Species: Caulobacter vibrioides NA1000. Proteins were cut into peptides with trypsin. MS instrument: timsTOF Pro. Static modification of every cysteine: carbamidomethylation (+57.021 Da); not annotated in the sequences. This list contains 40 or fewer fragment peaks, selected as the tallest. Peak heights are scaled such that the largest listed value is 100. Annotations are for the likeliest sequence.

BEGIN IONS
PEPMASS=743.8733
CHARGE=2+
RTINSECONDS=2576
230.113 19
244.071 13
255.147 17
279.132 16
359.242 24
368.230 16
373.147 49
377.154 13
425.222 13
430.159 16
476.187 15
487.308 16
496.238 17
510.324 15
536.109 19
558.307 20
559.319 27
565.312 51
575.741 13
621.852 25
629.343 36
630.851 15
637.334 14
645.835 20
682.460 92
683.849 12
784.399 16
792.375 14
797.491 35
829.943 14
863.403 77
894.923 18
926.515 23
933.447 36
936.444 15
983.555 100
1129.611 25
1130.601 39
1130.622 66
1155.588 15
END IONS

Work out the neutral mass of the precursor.
Applying (m/z − 1.00728) × 2 yields 1485.732 Da.

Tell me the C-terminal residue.
Arginine (R)

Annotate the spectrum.
359.242 is y3, 682.460 is y6, 797.491 is y7, 926.515 is y8, 983.555 is y9, 373.147 is b3

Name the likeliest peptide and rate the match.
ADWMGEDPLILAR
Match confidence: very high, 99%

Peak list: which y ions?
y3, y6, y7, y8 and y9.